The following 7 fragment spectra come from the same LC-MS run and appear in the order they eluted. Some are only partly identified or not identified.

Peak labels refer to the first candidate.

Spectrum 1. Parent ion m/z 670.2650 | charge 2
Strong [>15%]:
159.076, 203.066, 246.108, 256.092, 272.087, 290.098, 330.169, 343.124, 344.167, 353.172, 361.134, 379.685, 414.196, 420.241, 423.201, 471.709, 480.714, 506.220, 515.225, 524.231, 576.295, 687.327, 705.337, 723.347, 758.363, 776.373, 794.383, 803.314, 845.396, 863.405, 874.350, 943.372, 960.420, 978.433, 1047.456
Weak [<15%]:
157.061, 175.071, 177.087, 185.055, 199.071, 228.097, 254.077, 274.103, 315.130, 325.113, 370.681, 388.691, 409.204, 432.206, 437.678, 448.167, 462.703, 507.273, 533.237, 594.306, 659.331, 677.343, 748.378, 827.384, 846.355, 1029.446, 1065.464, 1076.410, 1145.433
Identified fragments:
y2 +AS 177.09
b1 +[TMTpro]-D 420.24
b2 +S 507.27
b4 +S[Phospho]E 803.31
b5 +A 874.35
b7 +SD 1076.41
y2-18 159.08
y3-18 246.11
y4-18 361.13
y5-18 448.17
b3-98 576.30
b4-98 705.34
b5-98 776.37
b6-98 863.41
b6-18 943.37
b7-98 978.43
b8-98 1065.46
b8-18 1145.43
a5 846.36
int ASD-18 256.09
int SDS-18 272.09
int ASD 274.10
int SDS 290.10
Assignment: [TMTpro]-DSS[Phospho]EASDSAS 98%
Elemental formula: C42[13C]7H80N11[15N]2O28P | Mass error: +0.4 ppm | From protein: N-alpha-acetyltransferase 10 (NAA10, P41227) | Position in protein: 226-235

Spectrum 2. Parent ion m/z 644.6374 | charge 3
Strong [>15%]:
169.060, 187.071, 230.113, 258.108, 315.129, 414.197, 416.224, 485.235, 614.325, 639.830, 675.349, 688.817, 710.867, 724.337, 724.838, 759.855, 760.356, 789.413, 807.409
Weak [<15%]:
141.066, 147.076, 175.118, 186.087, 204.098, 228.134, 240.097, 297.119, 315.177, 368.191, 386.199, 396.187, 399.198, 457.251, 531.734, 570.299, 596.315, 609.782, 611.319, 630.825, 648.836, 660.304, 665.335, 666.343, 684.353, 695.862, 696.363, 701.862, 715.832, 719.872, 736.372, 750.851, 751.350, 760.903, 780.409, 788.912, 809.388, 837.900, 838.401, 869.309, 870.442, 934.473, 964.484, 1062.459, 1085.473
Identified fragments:
y1 +R 175.12
y4 +PGS 416.22
y6 +PT 614.33
y10 1062.46
y10^2+ 531.73
y11^2+ +R 609.78
y12^2+ +T 660.30
y13^2+ +G 688.82
y14^2+ +A 724.34
y15^2+ +A 759.86
y16^2+ +V 809.39
y17^2+ +G 837.90
b2 +[Acetyl]-SG 187.07
b3 +A 258.11
b4 +G 315.13
b5 +V 414.20
b6 +A 485.24
b10 870.44
y4-17 399.20
y6-18 596.32
y10-98 964.48
y12-98^2+ 611.32
y13-98^2+ 639.83
y14-98^2+ 675.35
y15-98^2+ 710.87
y15-18^2+ 750.85
y17-98^2+ 788.91
b2-18 169.06
b3-18 240.10
b4-18 297.12
b5-18 396.19
a3 230.11
int GAG 186.09
int AGV 228.13
int GTR 315.18
y14^2+ M+1 724.84
y15-18^2+ M+1 751.35
y15^2+ M+1 760.36
y17-98^2+ M+1 789.41
y17^2+ M+1 838.40
Assignment: [Acetyl]-SGAGVAAGTRPPSS[Phospho]PTPGSR 90%; else [Acetyl]-SGAGVAAGTRPPS[Phospho]SPTPGSR 10%
Elemental formula: C76H127N26O31P | Mass error: +0.3 ppm

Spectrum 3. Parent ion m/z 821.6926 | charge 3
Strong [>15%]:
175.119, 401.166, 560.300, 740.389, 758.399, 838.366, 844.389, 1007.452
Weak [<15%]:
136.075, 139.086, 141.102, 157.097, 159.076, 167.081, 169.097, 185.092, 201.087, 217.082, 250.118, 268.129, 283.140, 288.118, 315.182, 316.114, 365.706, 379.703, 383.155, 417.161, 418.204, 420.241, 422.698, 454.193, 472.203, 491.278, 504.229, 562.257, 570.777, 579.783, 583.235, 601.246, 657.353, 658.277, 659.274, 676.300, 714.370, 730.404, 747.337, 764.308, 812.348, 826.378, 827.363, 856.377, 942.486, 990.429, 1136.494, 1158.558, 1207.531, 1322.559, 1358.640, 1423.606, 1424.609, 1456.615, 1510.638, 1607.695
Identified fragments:
y1 +R 175.12
y4 +GAD 418.20
y6 +GS 562.26
y7 +N 676.30
y8 +A 747.34
y9 +P 844.39
y9^2+ 422.70
y10 +Y 1007.45
y10^2+ 504.23
y11 +E 1136.49
y12 +A 1207.53
y13 +D 1322.56
y14 +T 1423.61
y15 +S 1510.64
y16 +P 1607.70
b1 +[TMTpro]-D 420.24
b2 +A 491.28
b3 +S[Phospho] 658.28
b5 +PT 856.38
b11 1456.62
y7-17 659.27
y9-18 826.38
y9-17 827.36
y10-17 990.43
b3-98 560.30
b4-98 657.35
b5-98 758.40
b5-18 838.37
b7-98 942.49
b9-98 1158.56
b11-98 1358.64
int PA-28 141.10
int PS-28 157.10
int PS-18 167.08
int PA 169.10
int PS 185.09
int AE 201.09
int TD 217.08
int PAN 283.14
int TDA 288.12
int DAE 316.11
int PSTD 401.17
int TDAE 417.16
int PSTDA 472.20
int PSTDAE 601.25
immonium Y 136.08
y14 M+1 1424.61
Assignment: [TMTpro]-DAS[Phospho]PTPSTDAEYPANGSGADR 99%
Elemental formula: C92[13C]7H153N26[15N]2O43P | Mass error: +0.0 ppm | From protein: Cytoplasmic protein NCK2 (NCK2, O43639) | Position in protein: 88-108

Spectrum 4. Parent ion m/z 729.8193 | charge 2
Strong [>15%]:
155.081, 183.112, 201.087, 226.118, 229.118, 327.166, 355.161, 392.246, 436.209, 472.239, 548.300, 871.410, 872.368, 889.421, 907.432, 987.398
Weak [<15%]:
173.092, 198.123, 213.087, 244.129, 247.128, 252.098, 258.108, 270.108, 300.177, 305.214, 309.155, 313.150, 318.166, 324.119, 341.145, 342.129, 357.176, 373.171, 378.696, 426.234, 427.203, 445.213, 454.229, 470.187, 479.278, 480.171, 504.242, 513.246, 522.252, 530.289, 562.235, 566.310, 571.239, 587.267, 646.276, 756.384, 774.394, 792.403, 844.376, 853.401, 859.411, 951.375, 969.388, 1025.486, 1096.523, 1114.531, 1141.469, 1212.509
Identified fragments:
y2 +EV 247.13
y3 +A 318.17
y5 +PG 472.24
y6 +D 587.27
b1 +[TMTpro]-S 392.25
b2 +S 479.28
b3 +S[Phospho] 646.28
b5 +PE 872.37
b6 +D 987.40
b8 +PG 1141.47
b9 +A 1212.51
y2-18 229.12
y4-18 357.18
y5-18 454.23
b3-98 548.30
b5-98 774.39
b6-98 889.42
b6-18 969.39
b9-98 1114.53
a5 844.38
int PG 155.08
int AE-28 173.09
int AE 201.09
int DP 213.09
int PGA 226.12
int GAE 258.11
int DPG 270.11
int PED-18 324.12
int DPGA 341.15
int PED 342.13
int PGAE 355.16
whole tag 305.21
Assignment: [TMTpro]-SSS[Phospho]PEDPGAEV 99%
Elemental formula: C51[13C]7H93N12[15N]2O27P | Mass error: -0.5 ppm | From protein: U5 small nuclear ribonucleoprotein TSSC4 (TSSC4, Q9Y5U2) | Position in protein: 319-329

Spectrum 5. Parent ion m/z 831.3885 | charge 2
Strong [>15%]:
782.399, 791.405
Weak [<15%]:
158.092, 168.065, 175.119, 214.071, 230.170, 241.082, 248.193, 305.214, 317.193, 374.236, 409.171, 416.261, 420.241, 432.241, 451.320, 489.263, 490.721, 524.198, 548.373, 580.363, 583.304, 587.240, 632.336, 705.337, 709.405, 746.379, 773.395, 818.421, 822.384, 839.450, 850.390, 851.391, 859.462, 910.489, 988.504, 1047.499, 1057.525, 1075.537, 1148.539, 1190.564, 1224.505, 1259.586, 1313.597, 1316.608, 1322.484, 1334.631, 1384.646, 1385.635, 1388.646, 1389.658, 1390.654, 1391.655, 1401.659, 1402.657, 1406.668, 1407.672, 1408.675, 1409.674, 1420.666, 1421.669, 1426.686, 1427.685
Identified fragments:
y1 +R 175.12
y3 +AA 317.19
y4 +V 416.26
y6 +SE 632.34
y7 +N 746.38
y8 +L 859.46
y9 +E 988.50
y10 +S 1075.54
y11 +D 1190.56
b2 +[TMTpro]-S[Phospho]D 587.24
y1-17 158.09
y10-18 1057.53
b2-98 489.26
b4-98 705.34
b5-98 818.42
b8-98 1148.54
precursor-98^2+ 782.40
precursor-18^2+ 822.38
whole tag 305.21
Assignment: [TMTpro]-S[Phospho]DSELNSEVAAR 99%
Elemental formula: C58[13C]7H110N17[15N]2O29P | Mass error: -0.3 ppm | From protein: Plasma membrane ascorbate-dependent reductase CYBRD1 (CYBRD1, Q53TN4) | Position in protein: 260-271

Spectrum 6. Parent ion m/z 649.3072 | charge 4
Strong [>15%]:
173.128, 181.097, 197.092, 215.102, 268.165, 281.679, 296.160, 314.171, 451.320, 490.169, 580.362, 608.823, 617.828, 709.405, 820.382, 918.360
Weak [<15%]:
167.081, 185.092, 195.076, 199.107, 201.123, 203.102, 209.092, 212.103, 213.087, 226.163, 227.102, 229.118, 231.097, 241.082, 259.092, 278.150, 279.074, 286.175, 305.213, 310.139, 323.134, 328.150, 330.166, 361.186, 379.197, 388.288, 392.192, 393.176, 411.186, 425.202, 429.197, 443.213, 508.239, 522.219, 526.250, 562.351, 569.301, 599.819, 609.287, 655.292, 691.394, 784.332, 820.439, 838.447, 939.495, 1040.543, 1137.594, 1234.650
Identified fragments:
y1 +K[TMTpro] 451.32
y1^2+ 226.16
y2 +E 580.36
y3 +E 709.41
y4 +E 838.45
y5 +T 939.50
y6 +T 1040.54
y7 +P 1137.59
y7^2+ 569.30
y8 +P 1234.65
y8^2+ 617.83
b2 +[Acetyl]-AT 215.10
b3 +V 314.17
b4 +E 443.21
y2-18 562.35
y2-18^2+ 281.68
y3-18 691.39
y4-18 820.44
y8-18^2+ 608.82
b2-18 197.09
b3-18 296.16
b4-18 425.20
a3 286.18
int TV-28 173.13
int PT-18 181.10
int TT-18 185.09
int PT 199.11
int TV 201.12
int TT 203.10
int EP-18 209.09
int PN 212.10
int ET-18 213.09
int EP 227.10
int VE 229.12
int ET 231.10
int EE-18 241.08
int EE 259.09
int T[Phospho]P 279.07
int PET-18 310.14
int PET 328.15
int TVE 330.17
int PTTE 429.20
int PPTTE 526.25
int PPTTEE 655.29
whole tag 305.21
Assignment: [Acetyl]-ATVEPETT[Phospho]PTPNPPTTEEEK[TMTpro] 50%; else [Acetyl]-ATVEPETTPT[Phospho]PNPPTTEEEK[TMTpro] 40%; else [Acetyl]-ATVEPET[Phospho]TPTPNPPTTEEEK[TMTpro] 10%
From protein: Eukaryotic translation initiation factor 4E (EIF4E, P06730) | Position in protein: 2-21

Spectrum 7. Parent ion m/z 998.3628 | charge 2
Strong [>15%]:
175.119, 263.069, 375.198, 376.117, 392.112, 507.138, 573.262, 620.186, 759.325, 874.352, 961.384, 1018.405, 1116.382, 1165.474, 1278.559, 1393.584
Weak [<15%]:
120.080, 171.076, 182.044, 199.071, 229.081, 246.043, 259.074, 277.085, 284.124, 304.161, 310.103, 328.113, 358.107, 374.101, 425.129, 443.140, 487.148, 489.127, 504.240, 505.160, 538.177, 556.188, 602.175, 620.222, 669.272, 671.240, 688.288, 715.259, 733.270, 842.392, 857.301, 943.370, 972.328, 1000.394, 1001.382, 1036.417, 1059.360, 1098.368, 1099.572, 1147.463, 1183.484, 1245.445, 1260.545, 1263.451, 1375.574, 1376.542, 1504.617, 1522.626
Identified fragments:
y1 +R 175.12
y2 +E 304.16
y3 +A 375.20
y4 +E 504.24
y5 +S[Phospho] 671.24
y7 +AD 857.30
y8 +D 972.33
y9 +S 1059.36
y10 +G 1116.38
y11 +F 1263.45
y12 +L 1376.54
b2 +[Acetyl]-AD 229.08
b3 +M[Oxidation] 376.12
b4 +E 505.16
b5 +D 620.19
b6 +L 733.27
y5-98 573.26
y6-98 688.29
y7-98 759.33
y8-98 874.35
y9-98 961.38
y10-98 1018.41
y10-18 1098.37
y11-98 1165.47
y11-18 1245.45
y12-98 1278.56
y13-98 1393.58
y14-98 1522.63
b3-18 358.11
b4-18 487.15
b5-64 556.19
b5-18 602.18
b6-64 669.27
b6-18 715.26
int M[Oxidation]E-18 259.07
int DM[Oxidation] 263.07
int M[Oxidation]E 277.09
int DM[Oxidation]E-18 374.10
int DM[Oxidation]E 392.11
int DM[Oxidation]ED 507.14
immonium F 120.08
Assignment: [Acetyl]-ADM[Oxidation]EDLFGSDADS[Phospho]EAER 99%
Elemental formula: C76H115N20O39PS | Mass error: +1.1 ppm | From protein: RNA polymerase-associated protein LEO1 (LEO1, Q8WVC0) | Position in protein: 2-18

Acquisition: The sample was prepared from Homo sapiens. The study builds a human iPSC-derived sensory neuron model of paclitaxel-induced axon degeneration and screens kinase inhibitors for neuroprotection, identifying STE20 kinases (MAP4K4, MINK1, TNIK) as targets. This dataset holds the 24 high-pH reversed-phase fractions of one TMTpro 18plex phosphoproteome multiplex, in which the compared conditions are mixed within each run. SDS lysis, reduction/alkylation, methanol/chloroform precipitation, Lys-C/trypsin digestion, Fe-NTA phosphopeptide enrichment, TMTpro 18plex labelling, high-pH reversed-phase fractionation into 24 fractions, LC-MS/MS on Orbitrap Ascend. Recorded for this sample: run type: fraction series; extract: Fe-NTA phosphopeptide enrichment; fraction: 5. Proteolytic enzyme: trypsin. Data were collected with HCD fragmentation on Orbitrap Ascend.